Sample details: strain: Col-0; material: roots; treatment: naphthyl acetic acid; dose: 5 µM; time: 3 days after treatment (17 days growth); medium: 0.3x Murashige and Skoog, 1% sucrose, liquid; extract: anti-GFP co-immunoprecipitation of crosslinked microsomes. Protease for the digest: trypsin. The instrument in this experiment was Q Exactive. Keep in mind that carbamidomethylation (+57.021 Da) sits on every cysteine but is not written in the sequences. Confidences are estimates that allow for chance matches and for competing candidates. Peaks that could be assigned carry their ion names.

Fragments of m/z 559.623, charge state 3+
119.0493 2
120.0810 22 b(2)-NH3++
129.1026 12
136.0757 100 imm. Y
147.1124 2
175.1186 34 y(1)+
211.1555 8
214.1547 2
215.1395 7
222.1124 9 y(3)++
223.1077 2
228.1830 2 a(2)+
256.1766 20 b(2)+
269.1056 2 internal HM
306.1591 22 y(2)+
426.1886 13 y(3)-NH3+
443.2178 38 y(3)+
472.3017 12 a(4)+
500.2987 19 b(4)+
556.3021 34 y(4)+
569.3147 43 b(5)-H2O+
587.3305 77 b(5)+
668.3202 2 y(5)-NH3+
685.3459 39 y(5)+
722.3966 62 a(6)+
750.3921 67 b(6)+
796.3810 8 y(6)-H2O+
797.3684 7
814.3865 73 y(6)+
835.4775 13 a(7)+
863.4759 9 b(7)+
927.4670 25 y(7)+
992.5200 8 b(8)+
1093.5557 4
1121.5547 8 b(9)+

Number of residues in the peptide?
Length: 13 residues.

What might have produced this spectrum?
- RVPFSYLEEIHMR, probability 99%

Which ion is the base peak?
You are looking at imm. Y at m/z 136.0757, which corresponds to the immonium ion of tyrosine.